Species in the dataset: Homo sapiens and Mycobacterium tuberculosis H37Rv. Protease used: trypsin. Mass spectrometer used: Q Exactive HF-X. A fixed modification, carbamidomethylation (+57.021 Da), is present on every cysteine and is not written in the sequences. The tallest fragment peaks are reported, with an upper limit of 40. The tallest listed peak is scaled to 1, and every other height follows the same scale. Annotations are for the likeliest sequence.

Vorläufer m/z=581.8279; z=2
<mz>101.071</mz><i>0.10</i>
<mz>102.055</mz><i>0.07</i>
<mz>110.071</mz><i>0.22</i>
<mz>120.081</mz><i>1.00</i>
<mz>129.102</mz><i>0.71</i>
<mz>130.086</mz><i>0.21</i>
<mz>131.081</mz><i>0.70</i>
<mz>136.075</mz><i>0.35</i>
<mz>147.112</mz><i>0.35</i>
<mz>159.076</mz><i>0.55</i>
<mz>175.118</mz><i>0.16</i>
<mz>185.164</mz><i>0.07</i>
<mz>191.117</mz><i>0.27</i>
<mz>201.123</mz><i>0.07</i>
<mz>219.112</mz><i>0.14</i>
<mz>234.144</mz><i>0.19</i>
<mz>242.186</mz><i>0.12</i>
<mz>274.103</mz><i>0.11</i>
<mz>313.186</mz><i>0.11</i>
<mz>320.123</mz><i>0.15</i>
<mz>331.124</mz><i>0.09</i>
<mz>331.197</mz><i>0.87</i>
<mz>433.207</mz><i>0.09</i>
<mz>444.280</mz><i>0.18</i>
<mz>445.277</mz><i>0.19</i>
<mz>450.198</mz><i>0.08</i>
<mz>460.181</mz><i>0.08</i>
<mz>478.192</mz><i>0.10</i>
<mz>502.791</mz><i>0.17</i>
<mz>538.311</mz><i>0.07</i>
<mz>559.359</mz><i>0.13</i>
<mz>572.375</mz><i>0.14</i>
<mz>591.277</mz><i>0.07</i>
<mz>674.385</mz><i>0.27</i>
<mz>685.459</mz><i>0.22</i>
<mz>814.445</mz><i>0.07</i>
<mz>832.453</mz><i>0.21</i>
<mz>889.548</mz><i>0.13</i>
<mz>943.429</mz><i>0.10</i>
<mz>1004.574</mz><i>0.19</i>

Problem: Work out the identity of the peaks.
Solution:
y1	147.112
y2	234.144
y3	331.197
y4	444.280
y5	572.375
y6	685.459
y8	889.548
y8++	445.277
y9	1004.574
y9++	502.791
y10++	538.311
b2	159.076
b3	274.103
b4	331.124
b5	478.192
b6	591.277
b8	832.453
y1-H2O	129.102
y1-NH3	130.086
y3-H2O	313.186
b5-H2O	460.181
b8-H2O	814.445
a2	131.081
a5	450.198
int. LK	242.186
int. DGF	320.123
int. DGFL	433.207
imm(F)	120.081

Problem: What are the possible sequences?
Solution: SADGFLKIPSK
Match probability: 99%

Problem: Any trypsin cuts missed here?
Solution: 1 skipped, after K7.

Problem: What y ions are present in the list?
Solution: y1, y2, y3, y4, y5, y6, y8, y9 and y10.